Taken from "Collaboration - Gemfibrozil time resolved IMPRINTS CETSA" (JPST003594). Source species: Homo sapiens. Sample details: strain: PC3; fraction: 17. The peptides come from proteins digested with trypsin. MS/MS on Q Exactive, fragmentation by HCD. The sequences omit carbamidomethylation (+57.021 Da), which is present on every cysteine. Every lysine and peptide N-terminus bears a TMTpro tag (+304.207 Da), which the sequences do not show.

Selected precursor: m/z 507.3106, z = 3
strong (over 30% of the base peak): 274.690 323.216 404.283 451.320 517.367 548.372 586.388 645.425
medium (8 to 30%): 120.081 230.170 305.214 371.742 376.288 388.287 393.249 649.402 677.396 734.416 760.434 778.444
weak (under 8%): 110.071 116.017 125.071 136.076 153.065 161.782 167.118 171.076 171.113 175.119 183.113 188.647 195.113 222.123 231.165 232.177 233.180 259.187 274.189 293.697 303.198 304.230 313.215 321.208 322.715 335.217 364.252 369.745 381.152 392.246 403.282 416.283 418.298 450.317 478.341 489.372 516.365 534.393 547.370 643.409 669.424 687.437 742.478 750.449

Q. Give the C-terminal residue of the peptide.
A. Lysine, written K.

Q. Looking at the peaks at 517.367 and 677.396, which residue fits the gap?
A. Observed difference: 160.029. Matching residue: cysteine (C) with carbamidomethylation. Residue mass: 160.031.

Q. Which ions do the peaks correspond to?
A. y(1) 451.320; y(2) 548.372; y(2)^2 274.690; y(3) 645.425; y(3)^2 323.216; y(4) 742.478; y(4)^2 371.742; b(1) 404.283; b(2) 517.367; b(3) 677.396; b(4) 778.444; b(4)-H2O 760.434; a(1) 376.288; a(2) 489.372; a(3) 649.402; a(4) 750.449; int. PP-CO 167.118; int. PP 195.113; whole tag 305.214

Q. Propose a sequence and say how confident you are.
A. VLCTPPPK
Match confidence: 99%

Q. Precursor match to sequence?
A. The error is +0.7 ppm, given a calculated m/z of 507.3102.

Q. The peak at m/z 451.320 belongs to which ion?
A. Ion y(1) is the peak at m/z 451.320: the last residue (K), charge 1+.